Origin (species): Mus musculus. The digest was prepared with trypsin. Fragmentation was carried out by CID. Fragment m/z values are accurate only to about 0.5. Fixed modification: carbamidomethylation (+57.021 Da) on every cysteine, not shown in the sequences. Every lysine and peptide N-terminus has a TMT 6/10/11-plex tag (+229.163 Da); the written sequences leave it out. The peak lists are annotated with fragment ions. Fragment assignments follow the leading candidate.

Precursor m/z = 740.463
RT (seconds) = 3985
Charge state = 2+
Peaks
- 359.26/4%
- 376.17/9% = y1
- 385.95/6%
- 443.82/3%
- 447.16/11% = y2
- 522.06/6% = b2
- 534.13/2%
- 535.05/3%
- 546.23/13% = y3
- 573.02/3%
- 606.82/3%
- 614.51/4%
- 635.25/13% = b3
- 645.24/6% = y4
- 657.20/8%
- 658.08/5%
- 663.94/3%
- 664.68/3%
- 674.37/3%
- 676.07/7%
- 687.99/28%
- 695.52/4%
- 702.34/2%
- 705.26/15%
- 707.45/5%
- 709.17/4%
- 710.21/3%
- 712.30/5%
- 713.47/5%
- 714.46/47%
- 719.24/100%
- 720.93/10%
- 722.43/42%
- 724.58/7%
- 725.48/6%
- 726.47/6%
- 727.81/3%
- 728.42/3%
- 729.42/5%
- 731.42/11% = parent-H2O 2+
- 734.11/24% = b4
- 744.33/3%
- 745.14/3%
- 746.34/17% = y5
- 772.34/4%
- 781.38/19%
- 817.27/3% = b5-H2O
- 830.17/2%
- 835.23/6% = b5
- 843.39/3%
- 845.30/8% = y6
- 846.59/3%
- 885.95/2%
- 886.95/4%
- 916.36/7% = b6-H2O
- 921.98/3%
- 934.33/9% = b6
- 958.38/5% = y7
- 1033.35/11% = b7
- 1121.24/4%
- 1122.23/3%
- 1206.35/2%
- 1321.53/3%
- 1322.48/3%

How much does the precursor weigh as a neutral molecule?
1478.911 Da, where the mass equals 2 times (m/z − 1.00728).

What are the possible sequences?
EYLVTVVAK
Posterior probability: 99%
Other contenders: -